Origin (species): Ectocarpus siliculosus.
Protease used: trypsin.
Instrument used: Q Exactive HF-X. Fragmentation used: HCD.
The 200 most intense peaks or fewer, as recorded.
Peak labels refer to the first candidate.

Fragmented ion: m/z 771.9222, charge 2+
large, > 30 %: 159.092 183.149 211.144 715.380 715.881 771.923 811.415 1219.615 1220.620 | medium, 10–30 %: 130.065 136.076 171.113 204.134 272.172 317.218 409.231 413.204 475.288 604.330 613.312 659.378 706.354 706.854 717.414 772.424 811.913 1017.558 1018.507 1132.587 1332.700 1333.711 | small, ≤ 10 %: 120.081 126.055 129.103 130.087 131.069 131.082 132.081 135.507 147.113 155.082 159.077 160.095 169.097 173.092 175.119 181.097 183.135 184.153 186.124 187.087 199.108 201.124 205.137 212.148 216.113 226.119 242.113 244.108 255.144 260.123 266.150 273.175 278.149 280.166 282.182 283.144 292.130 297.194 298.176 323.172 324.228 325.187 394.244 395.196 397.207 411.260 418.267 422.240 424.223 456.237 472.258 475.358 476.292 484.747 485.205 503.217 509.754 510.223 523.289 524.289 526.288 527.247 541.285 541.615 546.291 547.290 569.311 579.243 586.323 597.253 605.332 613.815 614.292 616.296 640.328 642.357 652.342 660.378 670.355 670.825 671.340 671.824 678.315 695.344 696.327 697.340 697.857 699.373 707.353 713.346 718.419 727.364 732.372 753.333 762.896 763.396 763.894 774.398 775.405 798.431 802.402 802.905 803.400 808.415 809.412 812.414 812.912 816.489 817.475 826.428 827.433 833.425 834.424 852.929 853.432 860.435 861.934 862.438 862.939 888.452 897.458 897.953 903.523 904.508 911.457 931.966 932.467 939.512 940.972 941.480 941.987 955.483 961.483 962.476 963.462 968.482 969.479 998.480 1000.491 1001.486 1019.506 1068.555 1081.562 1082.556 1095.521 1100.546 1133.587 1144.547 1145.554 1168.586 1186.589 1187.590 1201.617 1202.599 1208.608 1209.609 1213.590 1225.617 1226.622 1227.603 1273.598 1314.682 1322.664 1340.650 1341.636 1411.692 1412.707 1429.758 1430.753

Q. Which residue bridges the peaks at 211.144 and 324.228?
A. The spacing of 113.084 matches leucine or isoleucine (L/I), whose residue mass is 113.084.

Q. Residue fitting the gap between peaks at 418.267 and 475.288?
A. The two peaks differ by 57.021; this matches glycine (G), residue mass 57.021.

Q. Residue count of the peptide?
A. 15 residues.

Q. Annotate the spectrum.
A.
147.113  y1 +K
204.134  y2 +G
317.218  y3 +L
418.267  y4 +T
475.288  y5 +G
604.330  y6 +E
717.414  y7 +I
816.489  y8 +V
903.523  y9 +S
1017.558  y10 +N
1132.587  y11 +D
1219.615  y12 +S
1332.700  y13 +I
1429.758  y14 +P
715.380  y14^2
211.144  b2 +IP
324.228  b3 +I
411.260  b4 +S
526.288  b5 +D
640.328  b6 +N
727.364  b7 +S
826.428  b8 +V
939.512  b9 +I
1068.555  b10 +E
129.103  y1-H2O
130.087  y1-NH3
186.124  y2-H2O
586.323  y6-H2O
1201.617  y12-H2O
1202.599  y12-NH3
1314.682  y13-H2O
808.415  b8-H2O
1208.608  b12-H2O
183.149  a2
699.373  a7
798.431  a8
771.923  precursor^2
131.082  internal GT-CO
159.077  internal GT
171.113  internal LG
201.124  internal IS
280.166  internal PIS-H2O
298.176  internal PIS
413.204  internal PISD
527.247  internal PISDN
184.153  a2 M+1
205.137  y2 M+1
212.148  b2 M+1
476.292  y5 M+1
605.332  y6 M+1
715.881  y14^2 M+1
718.419  y7 M+1
772.424  precursor^2 M+1
809.412  b8-H2O M+1
827.433  b8 M+1
1133.587  y11 M+1
1209.609  b12-H2O M+1
1220.620  y12 M+1
1333.711  y13 M+1
1430.753  y14 M+1

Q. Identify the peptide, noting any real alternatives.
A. IPISDNSVIEGTLGK
Est. probability: 99%

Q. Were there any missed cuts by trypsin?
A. Count: 0.

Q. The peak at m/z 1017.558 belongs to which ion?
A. The ion observed at m/z 1017.558 is y10. It represents the last 10 residues (NSVIEGTLGK), charge 1+.

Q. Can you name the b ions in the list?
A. b2, b3, b4, b5, b6, b7, b8, b9 and b10.